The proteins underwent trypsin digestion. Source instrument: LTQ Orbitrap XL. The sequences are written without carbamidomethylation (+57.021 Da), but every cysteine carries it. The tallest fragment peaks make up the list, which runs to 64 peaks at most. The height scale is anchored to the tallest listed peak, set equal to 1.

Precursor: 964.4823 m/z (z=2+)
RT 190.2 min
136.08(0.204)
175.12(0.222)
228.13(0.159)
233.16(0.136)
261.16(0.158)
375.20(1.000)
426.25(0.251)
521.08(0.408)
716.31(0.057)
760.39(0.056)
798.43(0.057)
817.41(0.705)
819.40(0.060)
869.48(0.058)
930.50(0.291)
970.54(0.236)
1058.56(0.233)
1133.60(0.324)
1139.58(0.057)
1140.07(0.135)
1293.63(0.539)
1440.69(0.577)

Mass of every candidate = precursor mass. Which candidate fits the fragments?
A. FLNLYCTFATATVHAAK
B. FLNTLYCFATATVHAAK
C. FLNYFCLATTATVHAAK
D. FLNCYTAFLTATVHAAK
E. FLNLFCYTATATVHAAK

E, peptide FLNLFCYTATATVHAAK.

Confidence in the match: 90%
Peak assignments: 375.20 b3 | 1440.69 y13 | 1293.63 y12 | 1133.60 y11 | 426.25 y4 | 970.54 y10 | 136.08 immonium Y | 228.13 LN internal | 261.16 b2 | 233.16 a2 | 869.48 y9 | 798.43 y8
Probable co-eluting peptide: AAAEVESDEPQYSAVLAVQLGSQEQLR/3 at m/z 963.48, with 175.12 y1 | 760.39 y6 | 817.41 y7 | 930.50 y8 | 1058.56 y9